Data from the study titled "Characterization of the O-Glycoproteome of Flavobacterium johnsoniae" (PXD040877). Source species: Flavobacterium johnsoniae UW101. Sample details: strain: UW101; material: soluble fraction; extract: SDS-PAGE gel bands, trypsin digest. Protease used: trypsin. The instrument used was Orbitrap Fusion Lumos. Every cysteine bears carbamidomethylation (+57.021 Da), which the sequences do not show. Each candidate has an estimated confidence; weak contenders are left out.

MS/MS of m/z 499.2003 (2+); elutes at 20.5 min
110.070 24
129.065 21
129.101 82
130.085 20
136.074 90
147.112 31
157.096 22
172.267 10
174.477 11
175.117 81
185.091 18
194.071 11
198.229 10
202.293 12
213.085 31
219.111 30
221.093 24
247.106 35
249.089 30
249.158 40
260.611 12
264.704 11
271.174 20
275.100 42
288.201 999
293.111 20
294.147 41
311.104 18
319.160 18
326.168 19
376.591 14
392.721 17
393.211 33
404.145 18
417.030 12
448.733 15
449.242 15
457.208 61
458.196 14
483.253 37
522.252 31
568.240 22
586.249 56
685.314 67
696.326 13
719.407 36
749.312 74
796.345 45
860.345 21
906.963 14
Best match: M[Oxidation]TYEYM[Oxidation]K
P(correct): 99%
Chemical formula: C43H64N8O15S2; Monoisotopic mass: 996.3933 Da; Matched intensity: 28%; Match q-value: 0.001; Protein match: Peptidase family M14-like protein (Fjoh_2612, A5FGM7); Taxon: Flavobacterium johnsoniae; Precursor neutral mass: 996.386 Da; Order taken from the database: M1-T2
Interpreted peaks: 129.101 y1-H2O | 130.085 y1-NH3 | 136.074 imm Y | 147.112 y1 | 185.091 b2-CH4SO | 221.093 a2 | 249.089 b2 | 294.147 y2 | 393.211 y3-CH4SO | 457.208 y3 | 522.252 y4-CH4SO | 568.240 y4-H2O | 586.249 y4 | 685.314 y5-CH4SO | 749.312 y5